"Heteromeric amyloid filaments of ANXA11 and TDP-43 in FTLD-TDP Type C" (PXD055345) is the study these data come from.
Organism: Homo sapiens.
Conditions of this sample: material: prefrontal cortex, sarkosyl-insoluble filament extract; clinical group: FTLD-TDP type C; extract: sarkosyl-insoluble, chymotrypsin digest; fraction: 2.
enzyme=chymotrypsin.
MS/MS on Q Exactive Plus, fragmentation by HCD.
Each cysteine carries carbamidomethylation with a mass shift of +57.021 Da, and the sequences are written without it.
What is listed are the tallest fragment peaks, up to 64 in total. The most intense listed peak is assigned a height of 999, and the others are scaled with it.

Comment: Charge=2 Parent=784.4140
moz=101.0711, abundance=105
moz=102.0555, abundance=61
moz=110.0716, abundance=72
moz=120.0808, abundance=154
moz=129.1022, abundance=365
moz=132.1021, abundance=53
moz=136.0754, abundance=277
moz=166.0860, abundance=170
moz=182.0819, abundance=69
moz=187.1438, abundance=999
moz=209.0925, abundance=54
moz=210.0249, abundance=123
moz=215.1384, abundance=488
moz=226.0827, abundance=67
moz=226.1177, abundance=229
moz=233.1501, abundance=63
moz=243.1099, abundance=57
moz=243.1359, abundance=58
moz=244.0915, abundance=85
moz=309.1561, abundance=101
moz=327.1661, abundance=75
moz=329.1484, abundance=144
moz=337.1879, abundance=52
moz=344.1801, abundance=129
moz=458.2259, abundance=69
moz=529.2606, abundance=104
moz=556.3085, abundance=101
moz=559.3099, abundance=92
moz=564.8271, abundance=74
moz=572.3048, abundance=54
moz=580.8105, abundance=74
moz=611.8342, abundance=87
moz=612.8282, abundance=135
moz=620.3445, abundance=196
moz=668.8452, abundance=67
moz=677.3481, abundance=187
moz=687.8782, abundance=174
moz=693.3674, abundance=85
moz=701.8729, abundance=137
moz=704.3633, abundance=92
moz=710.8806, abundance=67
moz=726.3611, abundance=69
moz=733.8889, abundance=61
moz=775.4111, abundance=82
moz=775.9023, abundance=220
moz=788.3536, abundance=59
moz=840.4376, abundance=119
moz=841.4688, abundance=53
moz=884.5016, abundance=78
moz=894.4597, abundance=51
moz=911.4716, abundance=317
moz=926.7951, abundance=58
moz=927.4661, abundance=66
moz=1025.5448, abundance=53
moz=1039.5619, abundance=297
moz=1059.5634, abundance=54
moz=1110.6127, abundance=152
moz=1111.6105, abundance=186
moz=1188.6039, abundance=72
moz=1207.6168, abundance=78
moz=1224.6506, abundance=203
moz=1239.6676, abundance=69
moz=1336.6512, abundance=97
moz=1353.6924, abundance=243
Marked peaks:
- 101.0711: Q immonium
- 102.0555: E immonium
- 120.0808: F immonium
- 136.0754: Y immonium
- 166.0860: y(1)
- 187.1438: a(2)
- 215.1384: b(2)
- 226.0827: int EN-H2O
- 243.1099: int NQ
- 244.0915: int EN
- 329.1484: y(2)
- 344.1801: b(3)
- 458.2259: b(4)
- 529.2606: b(5)
- 556.3085: b(10)++
- 611.8342: b(11)-NH3++
- 612.8282: y(10)++
- 620.3445: b(11)++
- 668.8452: y(11)-NH3++
- 677.3481: y(11)++
- 693.3674: b(12)-NH3++
- 701.8729: b(12)++
- 733.8889: y(12)++
- 775.4111: parent-H2O++
- 775.9023: parent-NH3++
- 840.4376: y(6)
- 884.5016: b(8)
- 894.4597: y(7)-NH3
- 911.4716: y(7)
- 1039.5619: y(8)
- 1110.6127: y(9)
- 1111.6105: b(10)
- 1207.6168: y(10)-NH3
- 1224.6506: y(10)
- 1239.6676: b(11)
- 1336.6512: y(11)-NH3
- 1353.6924: y(11)
Potential peptides:
1. TLENAKARLNQYF (prob. 99%)
Modifications: none | Molecular formula: C70H110N20O21 | Calculated monoisotopic mass: 1566.8154 Da | Share of listed intensity explained: 72% | Cleavages seen: 11 of 12 | Observed mass: 1566.813 Da | Order taken from the database: L9-N10